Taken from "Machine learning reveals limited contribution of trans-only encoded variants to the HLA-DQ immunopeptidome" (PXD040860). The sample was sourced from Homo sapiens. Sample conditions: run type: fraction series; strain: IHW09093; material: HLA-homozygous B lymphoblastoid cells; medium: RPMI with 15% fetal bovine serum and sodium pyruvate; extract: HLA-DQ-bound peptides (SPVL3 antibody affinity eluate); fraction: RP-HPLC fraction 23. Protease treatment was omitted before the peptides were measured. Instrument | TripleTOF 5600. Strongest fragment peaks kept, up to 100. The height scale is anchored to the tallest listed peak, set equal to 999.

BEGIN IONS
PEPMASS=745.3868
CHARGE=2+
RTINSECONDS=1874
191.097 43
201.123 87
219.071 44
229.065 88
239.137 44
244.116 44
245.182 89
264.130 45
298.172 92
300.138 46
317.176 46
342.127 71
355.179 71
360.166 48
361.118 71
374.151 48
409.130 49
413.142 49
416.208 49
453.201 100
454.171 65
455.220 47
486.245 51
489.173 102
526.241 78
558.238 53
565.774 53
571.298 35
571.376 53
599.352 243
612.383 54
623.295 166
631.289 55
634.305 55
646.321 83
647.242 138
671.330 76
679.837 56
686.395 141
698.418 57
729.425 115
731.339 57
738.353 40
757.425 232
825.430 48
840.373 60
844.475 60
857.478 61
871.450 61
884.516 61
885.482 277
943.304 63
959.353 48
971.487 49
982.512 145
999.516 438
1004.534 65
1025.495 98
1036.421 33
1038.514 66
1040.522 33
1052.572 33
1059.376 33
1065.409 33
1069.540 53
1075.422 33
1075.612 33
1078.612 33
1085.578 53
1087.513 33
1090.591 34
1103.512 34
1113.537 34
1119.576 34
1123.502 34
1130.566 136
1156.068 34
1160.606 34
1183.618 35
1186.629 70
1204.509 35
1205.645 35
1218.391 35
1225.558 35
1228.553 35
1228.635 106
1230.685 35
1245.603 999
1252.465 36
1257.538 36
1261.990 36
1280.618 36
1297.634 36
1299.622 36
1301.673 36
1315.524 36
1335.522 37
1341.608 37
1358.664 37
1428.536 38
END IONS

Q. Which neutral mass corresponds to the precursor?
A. Computed: 1488.759 Da. Method: (m/z − 1.00728) × 2.

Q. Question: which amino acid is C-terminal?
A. L/I, leucine or isoleucine.

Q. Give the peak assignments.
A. [(201.123, "a2"), (245.182, "y2"), (361.118, "int. NMD"), (374.151, "int. QNM"), (489.173, "int. QNMD"), (565.774, "b10++"), (599.352, "b5"), (623.295, "b11++"), (671.330, "b12-NH3++"), (679.837, "b12++"), (686.395, "b6"), (729.425, "a7"), (757.425, "b7"), (857.478, "a8"), (885.482, "b8"), (982.512, "b9-NH3"), (999.516, "b9"), (1113.537, "b10-NH3"), (1130.566, "b10"), (1228.553, "b11-NH3"), (1245.603, "b11"), (1358.664, "b12")]

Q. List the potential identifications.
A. DLRTISAQNMDIL (99%)